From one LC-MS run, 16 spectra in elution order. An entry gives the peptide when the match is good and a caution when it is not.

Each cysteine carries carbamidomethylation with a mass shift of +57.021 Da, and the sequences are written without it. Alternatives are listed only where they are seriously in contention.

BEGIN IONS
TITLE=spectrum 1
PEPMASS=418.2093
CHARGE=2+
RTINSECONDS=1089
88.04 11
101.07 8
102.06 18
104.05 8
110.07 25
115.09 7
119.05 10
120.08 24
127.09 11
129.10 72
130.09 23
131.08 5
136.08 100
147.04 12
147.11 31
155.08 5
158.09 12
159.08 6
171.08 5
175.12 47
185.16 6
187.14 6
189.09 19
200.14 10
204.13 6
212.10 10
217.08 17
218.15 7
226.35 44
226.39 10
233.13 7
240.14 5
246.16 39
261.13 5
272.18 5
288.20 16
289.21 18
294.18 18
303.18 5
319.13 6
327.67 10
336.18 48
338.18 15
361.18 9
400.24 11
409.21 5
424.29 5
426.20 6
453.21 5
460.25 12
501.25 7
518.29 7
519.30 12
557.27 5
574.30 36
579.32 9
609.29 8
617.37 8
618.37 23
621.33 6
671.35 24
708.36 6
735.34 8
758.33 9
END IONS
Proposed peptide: YPNVDAR at M+1 (confident)
Bond coverage: 6 of 6; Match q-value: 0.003
Ion assignments: {"88.04": "immonium D", "136.08": "immonium Y", "158.09": "y1-NH3", "175.12": "y1", "233.13": "a2", "246.16": "y2", "261.13": "b2", "327.67": "y6-NH3²⁺", "336.18": "y6²⁺", "361.18": "y3", "426.20": "int PNVD", "460.25": "y4", "557.27": "y5-NH3", "574.30": "y5", "671.35": "y6"}

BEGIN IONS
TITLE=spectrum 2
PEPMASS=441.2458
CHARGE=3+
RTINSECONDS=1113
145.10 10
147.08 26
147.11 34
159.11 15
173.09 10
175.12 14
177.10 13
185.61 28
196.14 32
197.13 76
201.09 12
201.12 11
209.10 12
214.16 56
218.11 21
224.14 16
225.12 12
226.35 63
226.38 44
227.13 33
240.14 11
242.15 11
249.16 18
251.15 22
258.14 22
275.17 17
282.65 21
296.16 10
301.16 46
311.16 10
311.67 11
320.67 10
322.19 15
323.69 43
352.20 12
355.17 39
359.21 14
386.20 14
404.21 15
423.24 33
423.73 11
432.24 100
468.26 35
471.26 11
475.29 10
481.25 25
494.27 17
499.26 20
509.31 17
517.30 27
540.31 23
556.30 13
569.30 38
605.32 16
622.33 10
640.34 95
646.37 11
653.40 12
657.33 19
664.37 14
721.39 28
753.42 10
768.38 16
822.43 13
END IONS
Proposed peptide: unidentified

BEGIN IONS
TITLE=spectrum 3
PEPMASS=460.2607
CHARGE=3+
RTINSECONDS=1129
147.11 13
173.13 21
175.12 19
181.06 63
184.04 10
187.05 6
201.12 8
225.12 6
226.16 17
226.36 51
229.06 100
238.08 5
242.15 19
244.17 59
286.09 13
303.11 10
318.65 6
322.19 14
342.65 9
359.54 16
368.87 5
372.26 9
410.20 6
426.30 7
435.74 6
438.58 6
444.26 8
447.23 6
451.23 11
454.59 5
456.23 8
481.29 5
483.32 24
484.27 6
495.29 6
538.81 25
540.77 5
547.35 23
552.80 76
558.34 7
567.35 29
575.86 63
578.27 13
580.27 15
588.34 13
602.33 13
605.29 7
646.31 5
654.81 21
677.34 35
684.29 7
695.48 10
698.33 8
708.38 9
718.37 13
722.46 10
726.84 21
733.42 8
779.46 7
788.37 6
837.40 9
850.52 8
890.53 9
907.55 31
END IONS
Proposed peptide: MN[Ammonia-loss]GQNRPLIKPK (leaning)
Ion assignments: {"147.11": "y1", "226.16": "y2-H2O", "229.06": "b2", "244.17": "y2", "286.09": "b3", "342.65": "b6²⁺", "372.26": "y3", "426.30": "y7²⁺", "454.59": "parent-NH3³⁺", "456.23": "int GQNR", "481.29": "int NRPL", "483.32": "y8²⁺", "547.35": "y9²⁺", "567.35": "y10-NH3²⁺", "575.86": "y10²⁺", "684.29": "b6", "695.48": "y6"}

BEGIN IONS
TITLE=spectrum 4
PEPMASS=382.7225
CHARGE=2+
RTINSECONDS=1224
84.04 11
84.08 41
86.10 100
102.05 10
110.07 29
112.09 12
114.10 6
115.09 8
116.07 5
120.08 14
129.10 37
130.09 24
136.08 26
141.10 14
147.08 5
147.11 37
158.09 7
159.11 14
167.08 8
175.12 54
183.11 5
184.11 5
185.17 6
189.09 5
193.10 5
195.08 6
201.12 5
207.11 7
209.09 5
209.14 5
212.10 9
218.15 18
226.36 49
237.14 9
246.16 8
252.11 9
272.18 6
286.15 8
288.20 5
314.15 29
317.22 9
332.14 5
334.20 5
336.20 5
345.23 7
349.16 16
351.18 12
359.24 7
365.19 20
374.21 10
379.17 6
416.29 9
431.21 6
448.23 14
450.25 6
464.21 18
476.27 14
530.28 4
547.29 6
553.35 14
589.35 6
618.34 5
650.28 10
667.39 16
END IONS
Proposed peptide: PNHVVAK (confident)
Error: -4.7 ppm; Bond coverage: 6 of 6; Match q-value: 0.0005; Cleavage: one end was not made by the enzyme
Ion assignments: {"84.08": "immonium K-NH3", "110.07": "immonium H", "129.10": "y1-H2O", "130.09": "y1-NH3", "147.11": "y1", "184.11": "a2", "195.08": "b2-NH3", "201.12": "y2-NH3", "212.10": "b2", "218.15": "y2", "317.22": "y3", "332.14": "b3-NH3", "334.20": "y6²⁺", "336.20": "int HVV", "349.16": "b3", "351.18": "int NHV", "374.21": "parent-NH3²⁺", "416.29": "y4", "431.21": "b4-NH3", "448.23": "b4", "450.25": "int NHVV", "530.28": "b5-NH3", "547.29": "b5", "553.35": "y5", "618.34": "b6", "667.39": "y6"}

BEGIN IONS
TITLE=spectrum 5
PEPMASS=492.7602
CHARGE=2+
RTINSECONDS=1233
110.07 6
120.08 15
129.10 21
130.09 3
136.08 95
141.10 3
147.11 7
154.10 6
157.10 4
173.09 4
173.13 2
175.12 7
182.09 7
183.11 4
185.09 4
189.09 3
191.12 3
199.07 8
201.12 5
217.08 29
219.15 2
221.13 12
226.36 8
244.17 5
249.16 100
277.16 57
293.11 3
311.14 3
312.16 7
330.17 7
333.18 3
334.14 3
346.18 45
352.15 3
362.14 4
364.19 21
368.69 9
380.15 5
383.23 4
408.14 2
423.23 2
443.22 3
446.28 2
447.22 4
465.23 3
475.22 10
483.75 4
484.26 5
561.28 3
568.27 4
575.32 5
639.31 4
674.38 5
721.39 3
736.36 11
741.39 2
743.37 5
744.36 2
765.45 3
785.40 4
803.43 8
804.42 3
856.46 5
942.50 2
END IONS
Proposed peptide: not identified

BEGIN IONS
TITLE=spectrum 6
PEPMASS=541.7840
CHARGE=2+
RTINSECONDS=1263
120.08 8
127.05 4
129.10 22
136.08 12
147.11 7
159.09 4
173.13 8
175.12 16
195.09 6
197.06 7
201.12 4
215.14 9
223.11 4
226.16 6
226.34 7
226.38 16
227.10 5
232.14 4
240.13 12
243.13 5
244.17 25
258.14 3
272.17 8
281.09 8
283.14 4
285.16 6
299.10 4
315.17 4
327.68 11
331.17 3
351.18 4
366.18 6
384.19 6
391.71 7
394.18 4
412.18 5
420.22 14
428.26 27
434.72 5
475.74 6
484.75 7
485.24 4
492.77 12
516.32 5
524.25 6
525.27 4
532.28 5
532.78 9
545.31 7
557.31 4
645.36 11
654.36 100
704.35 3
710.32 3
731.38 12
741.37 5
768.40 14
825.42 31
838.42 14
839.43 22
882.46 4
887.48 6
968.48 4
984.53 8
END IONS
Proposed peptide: GSLGNPEPVGR (confident)
Error: +1.7 ppm; Bond coverage: 7 of 10; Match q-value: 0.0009
Ion assignments: {"127.05": "b2-H2O", "175.12": "y1", "232.14": "y2", "240.13": "b3-H2O", "258.14": "b3", "285.16": "int LGN", "315.17": "b4", "327.68": "y6²⁺", "412.18": "b5-NH3", "428.26": "y4", "532.78": "parent-H2O²⁺", "557.31": "y5", "654.36": "y6", "768.40": "y7", "825.42": "y8"}

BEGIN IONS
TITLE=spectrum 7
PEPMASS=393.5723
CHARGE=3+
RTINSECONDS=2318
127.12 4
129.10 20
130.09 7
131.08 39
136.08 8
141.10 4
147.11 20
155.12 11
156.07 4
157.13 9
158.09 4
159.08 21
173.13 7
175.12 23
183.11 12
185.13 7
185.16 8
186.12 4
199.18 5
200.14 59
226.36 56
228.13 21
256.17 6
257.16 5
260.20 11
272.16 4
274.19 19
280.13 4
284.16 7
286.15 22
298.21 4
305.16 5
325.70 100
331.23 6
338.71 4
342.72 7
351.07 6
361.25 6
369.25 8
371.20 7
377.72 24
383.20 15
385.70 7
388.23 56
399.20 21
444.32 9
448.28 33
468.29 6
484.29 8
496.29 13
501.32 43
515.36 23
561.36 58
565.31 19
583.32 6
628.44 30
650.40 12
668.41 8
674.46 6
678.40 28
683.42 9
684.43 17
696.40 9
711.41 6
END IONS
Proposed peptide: REPLS[Dehydrated]LINVR (leaning)
Ion assignments: {"158.09": "y1-NH3", "175.12": "y1", "257.16": "y2-NH3", "274.19": "y2", "286.15": "b2", "371.20": "y3-NH3", "383.20": "b3", "388.23": "y3", "468.29": "a4", "484.29": "y4-NH3", "496.29": "b4", "501.32": "y4", "565.31": "b5", "650.40": "a6", "678.40": "b6", "683.42": "y6"}

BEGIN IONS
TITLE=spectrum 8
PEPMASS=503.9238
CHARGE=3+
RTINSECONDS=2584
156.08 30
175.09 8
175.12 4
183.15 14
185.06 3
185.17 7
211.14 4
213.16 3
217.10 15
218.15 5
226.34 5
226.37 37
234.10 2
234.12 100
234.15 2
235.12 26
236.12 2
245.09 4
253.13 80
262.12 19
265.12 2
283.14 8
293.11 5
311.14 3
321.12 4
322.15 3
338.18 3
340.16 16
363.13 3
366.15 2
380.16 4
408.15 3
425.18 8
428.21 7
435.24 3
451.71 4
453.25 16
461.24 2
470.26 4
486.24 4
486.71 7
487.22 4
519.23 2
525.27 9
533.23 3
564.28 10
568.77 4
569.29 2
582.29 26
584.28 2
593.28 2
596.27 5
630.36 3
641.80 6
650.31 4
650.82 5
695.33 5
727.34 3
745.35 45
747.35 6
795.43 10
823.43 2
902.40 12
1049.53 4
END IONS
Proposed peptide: PIYSPEKVEEYR (fairly confident)
Error: -1.0 ppm; Bond coverage: 8 of 11; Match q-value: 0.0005; Cleavage: one end was not made by the enzyme
Ion assignments: {"175.12": "y1", "183.15": "a2", "211.14": "b2", "338.18": "y2", "461.24": "b4", "525.27": "y8²⁺", "568.77": "y9²⁺", "596.27": "y4", "641.80": "y10-NH3²⁺", "650.31": "y10²⁺", "650.82": "y10²⁺ isotope", "695.33": "y5", "823.43": "y6", "1049.53": "y8"}

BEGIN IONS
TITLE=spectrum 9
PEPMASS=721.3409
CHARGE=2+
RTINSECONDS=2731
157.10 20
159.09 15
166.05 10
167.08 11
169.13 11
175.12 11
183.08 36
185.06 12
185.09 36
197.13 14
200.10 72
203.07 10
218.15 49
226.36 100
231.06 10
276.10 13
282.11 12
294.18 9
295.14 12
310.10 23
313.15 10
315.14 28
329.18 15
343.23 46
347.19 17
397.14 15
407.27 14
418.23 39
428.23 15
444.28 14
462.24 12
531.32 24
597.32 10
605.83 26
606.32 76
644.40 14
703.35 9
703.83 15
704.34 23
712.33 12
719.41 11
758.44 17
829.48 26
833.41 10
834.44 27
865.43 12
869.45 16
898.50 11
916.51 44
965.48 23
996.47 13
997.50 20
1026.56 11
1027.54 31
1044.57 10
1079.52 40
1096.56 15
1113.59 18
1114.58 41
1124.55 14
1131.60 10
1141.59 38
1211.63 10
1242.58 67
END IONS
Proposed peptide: none found

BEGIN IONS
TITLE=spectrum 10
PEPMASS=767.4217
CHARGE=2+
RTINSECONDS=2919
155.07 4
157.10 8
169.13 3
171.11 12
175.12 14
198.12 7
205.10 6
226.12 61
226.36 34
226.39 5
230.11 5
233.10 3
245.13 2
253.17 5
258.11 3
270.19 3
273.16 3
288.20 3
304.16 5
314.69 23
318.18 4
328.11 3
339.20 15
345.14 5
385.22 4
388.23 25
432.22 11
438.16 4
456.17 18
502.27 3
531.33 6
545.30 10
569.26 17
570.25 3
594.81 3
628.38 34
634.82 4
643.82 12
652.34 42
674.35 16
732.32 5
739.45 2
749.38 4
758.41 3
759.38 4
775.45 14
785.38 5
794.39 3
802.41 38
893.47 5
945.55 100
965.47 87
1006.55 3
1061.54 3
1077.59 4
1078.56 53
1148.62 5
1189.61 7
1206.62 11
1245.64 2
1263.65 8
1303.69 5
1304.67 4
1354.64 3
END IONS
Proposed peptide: LRDAAIVIQCAFR at M+1 (fairly confident)
Bond coverage: 7 of 12; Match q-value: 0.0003
Ion assignments: {"175.12": "y1", "253.17": "b2-NH3", "270.19": "b2", "385.22": "b3", "739.45": "b7", "758.41": "parent-NH3²⁺", "794.39": "y6", "893.47": "y7", "1006.55": "y8", "1077.59": "y9", "1148.62": "y10", "1245.64": "y11-H2O", "1263.65": "y11"}

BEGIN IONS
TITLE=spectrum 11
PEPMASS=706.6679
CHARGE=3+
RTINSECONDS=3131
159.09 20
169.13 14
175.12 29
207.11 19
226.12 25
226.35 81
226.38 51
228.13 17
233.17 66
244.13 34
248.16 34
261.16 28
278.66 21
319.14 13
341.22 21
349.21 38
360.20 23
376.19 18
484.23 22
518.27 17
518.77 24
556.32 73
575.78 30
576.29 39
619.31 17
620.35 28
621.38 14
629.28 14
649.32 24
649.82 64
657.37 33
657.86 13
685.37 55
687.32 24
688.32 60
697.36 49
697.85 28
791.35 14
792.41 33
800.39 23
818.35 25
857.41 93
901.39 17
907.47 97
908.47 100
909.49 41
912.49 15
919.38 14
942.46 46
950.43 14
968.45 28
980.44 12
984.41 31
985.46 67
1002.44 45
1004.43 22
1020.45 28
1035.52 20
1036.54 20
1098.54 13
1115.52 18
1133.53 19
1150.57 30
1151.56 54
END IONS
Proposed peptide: SFSMHDLTTIQGDEPVGQR (confident)
Error: -1.4 ppm; Bond coverage: 11 of 18; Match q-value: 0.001
Ion assignments: {"175.12": "y1", "207.11": "a2", "278.66": "y5²⁺", "360.20": "y3", "484.23": "y9-H2O²⁺", "556.32": "y5", "685.37": "y6", "800.39": "y7", "818.35": "b7", "857.41": "y8", "901.39": "b8-H2O", "919.38": "b8", "942.46": "y17²⁺", "968.45": "y9-NH3", "985.46": "y9", "1002.44": "b9-H2O", "1020.45": "b9", "1098.54": "y10", "1115.52": "b10-H2O", "1133.53": "b10"}

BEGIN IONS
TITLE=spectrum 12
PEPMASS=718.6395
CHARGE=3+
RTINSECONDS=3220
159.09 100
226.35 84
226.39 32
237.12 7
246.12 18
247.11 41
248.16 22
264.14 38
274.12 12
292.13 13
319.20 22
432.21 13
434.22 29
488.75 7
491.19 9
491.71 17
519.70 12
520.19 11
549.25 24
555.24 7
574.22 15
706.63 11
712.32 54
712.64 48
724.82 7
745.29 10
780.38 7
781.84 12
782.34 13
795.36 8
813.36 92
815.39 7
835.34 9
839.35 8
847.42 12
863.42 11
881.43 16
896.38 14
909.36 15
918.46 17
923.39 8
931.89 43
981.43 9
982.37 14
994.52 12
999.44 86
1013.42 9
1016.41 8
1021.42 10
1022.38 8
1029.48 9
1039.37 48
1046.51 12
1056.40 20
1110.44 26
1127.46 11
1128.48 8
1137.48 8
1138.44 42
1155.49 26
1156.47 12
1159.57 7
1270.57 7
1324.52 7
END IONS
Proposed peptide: QYANDNGVDGVWTYDDATK with a sodium ion in place of a proton (+21.982 Da); the site is not settled (fairly confident)
Ion assignments: {"159.09": "immonium W", "248.16": "y2", "264.14": "a2", "274.12": "b2-H2O", "292.13": "b2", "319.20": "y3", "434.22": "y4", "491.71": "y8-NH3²⁺", "549.25": "y5", "574.22": "b5-H2O", "712.32": "y6", "712.64": "parent-H2O³⁺", "724.82": "y13²⁺", "745.29": "b7-H2O", "781.84": "y14²⁺", "782.34": "y14²⁺ isotope", "813.36": "y7", "839.35": "y15²⁺", "896.38": "y16²⁺", "923.39": "y17-NH3²⁺", "931.89": "y17²⁺", "981.43": "y8-H2O", "999.44": "y8", "1013.42": "y18²⁺", "1039.37": "b10-NH3", "1056.40": "b10", "1138.44": "b11-NH3", "1324.52": "b12-NH3"}

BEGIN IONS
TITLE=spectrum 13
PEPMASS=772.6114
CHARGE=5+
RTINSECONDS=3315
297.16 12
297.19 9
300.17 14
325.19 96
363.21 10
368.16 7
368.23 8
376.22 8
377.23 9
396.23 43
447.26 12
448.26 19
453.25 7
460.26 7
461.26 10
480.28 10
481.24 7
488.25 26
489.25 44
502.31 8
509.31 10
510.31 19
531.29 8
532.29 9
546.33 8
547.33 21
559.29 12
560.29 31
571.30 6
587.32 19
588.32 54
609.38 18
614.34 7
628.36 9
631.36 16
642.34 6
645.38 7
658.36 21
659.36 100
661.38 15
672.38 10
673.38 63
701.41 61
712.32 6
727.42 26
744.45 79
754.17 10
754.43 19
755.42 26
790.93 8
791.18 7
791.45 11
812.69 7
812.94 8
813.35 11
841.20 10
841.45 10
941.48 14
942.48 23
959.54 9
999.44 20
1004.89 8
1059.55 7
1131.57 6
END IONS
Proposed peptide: GGNVGINSFGFGGSNVHIILRPNTQPPPAPAPHATLPR at M+1 (doubtful) / GGN[Deamidated]VGINSFGFGGSNVHIILRPNTQPPPAPAPHATLPR (doubtful) / GGNVGIN[Deamidated]SFGFGGSNVHIILRPNTQPPPAPAPHATLPR (doubtful) / GGNVGINSFGFGGSN[Deamidated]VHIILRPNTQPPPAPAPHATLPR (doubtful)
Ion assignments for the first candidate: {"368.16": "b5-NH3", "368.23": "y3-NH3", "396.23": "y7²⁺", "480.28": "y9²⁺", "481.24": "b6-NH3", "661.38": "y13²⁺", "791.45": "y7", "959.54": "y9", "1004.89": "y29³⁺"}

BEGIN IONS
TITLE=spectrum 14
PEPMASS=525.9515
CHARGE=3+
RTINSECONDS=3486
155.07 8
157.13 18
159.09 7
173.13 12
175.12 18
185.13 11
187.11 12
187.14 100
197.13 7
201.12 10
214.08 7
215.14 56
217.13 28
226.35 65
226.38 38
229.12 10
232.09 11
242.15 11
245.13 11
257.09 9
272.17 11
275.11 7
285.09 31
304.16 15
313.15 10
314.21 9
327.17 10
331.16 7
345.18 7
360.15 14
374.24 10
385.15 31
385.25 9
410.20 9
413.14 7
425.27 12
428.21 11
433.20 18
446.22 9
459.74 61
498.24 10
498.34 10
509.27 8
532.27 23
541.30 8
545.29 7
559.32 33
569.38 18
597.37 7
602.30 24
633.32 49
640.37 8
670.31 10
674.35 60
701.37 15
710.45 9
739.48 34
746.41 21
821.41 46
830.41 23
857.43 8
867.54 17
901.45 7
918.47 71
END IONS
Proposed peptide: TLVSGSLPFDGQNLK (confident)
Error: +1.4 ppm; Bond coverage: 8 of 14; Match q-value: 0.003; Cleavage: one end was not made by the enzyme
Ion assignments: {"187.14": "a2", "197.13": "b2-H2O", "214.08": "int SGS-H2O", "215.14": "b2", "232.09": "int SGS", "314.21": "b3", "331.16": "int VSGS", "345.18": "int SGSL", "360.15": "int PFD", "374.24": "y3", "459.74": "y8²⁺", "545.29": "b6", "559.32": "y5", "640.37": "b7-H2O", "674.35": "y6", "821.41": "y7", "918.47": "y8"}

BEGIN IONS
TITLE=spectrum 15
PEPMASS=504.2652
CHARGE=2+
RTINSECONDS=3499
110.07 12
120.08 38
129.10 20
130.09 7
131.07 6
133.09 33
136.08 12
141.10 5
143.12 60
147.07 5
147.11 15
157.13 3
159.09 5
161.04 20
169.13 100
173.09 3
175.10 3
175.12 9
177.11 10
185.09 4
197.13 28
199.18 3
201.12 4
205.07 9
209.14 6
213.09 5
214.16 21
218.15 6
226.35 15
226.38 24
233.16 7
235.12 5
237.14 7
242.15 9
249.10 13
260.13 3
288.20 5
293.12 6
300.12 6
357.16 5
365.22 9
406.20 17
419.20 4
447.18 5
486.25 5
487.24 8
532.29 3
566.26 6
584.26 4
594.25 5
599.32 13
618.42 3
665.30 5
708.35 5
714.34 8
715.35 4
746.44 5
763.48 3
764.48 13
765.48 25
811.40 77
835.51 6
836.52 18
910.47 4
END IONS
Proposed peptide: PVPDSFFAK (confident)
Error: +3.4 ppm; Bond coverage: 7 of 8; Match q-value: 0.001; Cleavage: one end was not made by the enzyme
Ion assignments: {"120.08": "immonium F", "129.10": "y1-H2O", "130.09": "y1-NH3", "147.11": "y1", "169.13": "a2", "185.09": "int PD-CO", "197.13": "b2", "201.12": "y2-NH3", "213.09": "int PD", "218.15": "y2", "300.12": "int PDS", "365.22": "y3", "406.20": "y7²⁺", "447.18": "int PDSF", "594.25": "int PDSFF", "599.32": "y5", "714.34": "y6", "811.40": "y7", "910.47": "y8"}

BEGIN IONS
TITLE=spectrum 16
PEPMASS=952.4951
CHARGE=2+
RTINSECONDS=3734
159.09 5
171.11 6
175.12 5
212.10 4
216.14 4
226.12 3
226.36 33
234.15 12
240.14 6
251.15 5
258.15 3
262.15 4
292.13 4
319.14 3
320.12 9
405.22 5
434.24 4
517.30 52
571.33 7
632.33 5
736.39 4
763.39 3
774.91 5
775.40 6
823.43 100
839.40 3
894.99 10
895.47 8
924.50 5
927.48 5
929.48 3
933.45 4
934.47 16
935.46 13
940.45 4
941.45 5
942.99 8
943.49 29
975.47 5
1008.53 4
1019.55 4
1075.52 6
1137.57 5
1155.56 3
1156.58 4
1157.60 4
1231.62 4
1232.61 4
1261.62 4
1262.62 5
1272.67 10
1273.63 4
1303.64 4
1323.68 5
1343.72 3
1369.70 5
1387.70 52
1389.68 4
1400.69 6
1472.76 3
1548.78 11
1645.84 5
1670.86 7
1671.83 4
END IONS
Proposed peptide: EKPPGASVELVEYLESR at M+1 (leaning)
Ion assignments: {"175.12": "y1", "226.12": "int PGA", "240.14": "b2-H2O", "258.15": "b2", "262.15": "y2", "434.24": "b4-H2O", "774.91": "y14²⁺", "823.43": "y15²⁺", "942.99": "parent-H2O²⁺", "943.49": "parent-NH3²⁺", "1008.53": "b10", "1137.57": "y9", "1323.68": "y11", "1548.78": "y14", "1645.84": "y15"}

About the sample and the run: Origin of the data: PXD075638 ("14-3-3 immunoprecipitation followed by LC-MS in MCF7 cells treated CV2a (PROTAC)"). Species: Homo sapiens. The study tests whether a molecular glue-based PROTAC (CV2a), linking a 14-3-3/ERα stabilizer to a VHL ligand, stabilizes the 14-3-3/ERα complex in cells. MCF7 cells were treated with vehicle (DMSO) or 10 µM CV2a for 6 or 24 h, and endogenous 14-3-3 was immunoprecipitated and its interactors were profiled by label-free LC-MS/MS. Digestion of the proteins employed trypsin. Instrument: Orbitrap Exploris 480, HCD.